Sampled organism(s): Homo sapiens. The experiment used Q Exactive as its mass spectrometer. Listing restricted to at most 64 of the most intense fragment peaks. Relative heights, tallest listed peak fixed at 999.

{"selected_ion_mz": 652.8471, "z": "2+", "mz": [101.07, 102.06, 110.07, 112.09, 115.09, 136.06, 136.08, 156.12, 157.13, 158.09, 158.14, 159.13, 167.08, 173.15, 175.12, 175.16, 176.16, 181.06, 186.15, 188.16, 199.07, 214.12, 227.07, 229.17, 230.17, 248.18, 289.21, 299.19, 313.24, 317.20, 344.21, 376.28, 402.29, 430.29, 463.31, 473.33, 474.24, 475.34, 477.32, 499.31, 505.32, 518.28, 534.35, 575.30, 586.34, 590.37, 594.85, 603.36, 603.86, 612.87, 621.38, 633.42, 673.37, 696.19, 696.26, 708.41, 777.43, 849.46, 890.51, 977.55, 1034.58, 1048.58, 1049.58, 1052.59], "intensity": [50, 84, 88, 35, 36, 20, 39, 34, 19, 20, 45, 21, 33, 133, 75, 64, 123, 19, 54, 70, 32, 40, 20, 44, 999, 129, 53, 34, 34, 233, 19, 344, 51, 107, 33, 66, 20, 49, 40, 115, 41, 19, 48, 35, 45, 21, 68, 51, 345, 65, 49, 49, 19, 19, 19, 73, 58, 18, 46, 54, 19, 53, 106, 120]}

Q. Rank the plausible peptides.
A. (tmt)-SLS(ph)SSGTK(tmt)
Match confidence: 95%

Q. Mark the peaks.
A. 230.17 is cleaved tag, 603.86 is prec-H3PO4 2+, 376.28 is y1, 317.20 is b1, 499.31 is b3-H3PO4, 430.29 is b2, 708.41 is y5, 777.43 is y6-H3PO4, 289.21 is a1, 603.36 is y4-H2O, 402.29 is a2, 621.38 is y4, 534.35 is y3, 890.51 is y7-H3PO4, 586.34 is b4-H3PO4, 477.32 is y2, 673.37 is b5-H3PO4

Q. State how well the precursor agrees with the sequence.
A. Calculation gives m/z 652.8468, hence an error of +0.5 ppm.

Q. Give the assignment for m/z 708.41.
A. That's y5 at m/z 708.41, in other words the last 5 residues (SSGTK), charge 1+.

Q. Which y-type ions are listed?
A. y1, y2, y3, y4 and y5.

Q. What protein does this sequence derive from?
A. Eukaryotic translation initiation factor 2-alpha kinase 3 (EIF2AK3, Q9NZJ5), residues 1094 to 1101.